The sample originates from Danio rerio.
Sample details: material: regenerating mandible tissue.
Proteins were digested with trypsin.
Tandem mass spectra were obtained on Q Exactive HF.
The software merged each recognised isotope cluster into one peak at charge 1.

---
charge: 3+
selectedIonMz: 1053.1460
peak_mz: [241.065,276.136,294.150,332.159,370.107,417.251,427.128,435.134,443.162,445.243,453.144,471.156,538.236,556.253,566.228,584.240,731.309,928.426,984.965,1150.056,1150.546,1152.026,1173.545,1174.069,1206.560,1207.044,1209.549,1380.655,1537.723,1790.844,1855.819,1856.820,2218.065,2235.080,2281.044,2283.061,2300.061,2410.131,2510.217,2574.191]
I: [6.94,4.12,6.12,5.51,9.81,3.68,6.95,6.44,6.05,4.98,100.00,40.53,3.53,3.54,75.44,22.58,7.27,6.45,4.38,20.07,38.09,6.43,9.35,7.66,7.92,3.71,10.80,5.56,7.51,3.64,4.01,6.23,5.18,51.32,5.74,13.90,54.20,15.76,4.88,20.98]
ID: C[+39.9949]PETLFQPSFIGMESAGIHETAYNSIM[+15.9949]K
Estimated confidence: 40%
Measured neutral mass: 3156.416 Da
Identified fragments:
m/z 294.150: y2
m/z 1209.549: y10
m/z 1537.723: y14
m/z 1150.056: y21(2+)
m/z 2574.191: y23
m/z 241.065: b2
m/z 370.107: b3
m/z 471.156: b4
m/z 584.240: b5
m/z 731.309: b6
m/z 276.136: y2-18
m/z 1790.844: y17-64
m/z 2235.080: y21-64
m/z 2281.044: y21-18
m/z 2410.131: y22-17
m/z 2510.217: y23-64
m/z 453.144: b4-18
m/z 566.228: b5-18
m/z 443.162: a4
m/z 332.159: internal-PSF
m/z 445.243: internal-PSFI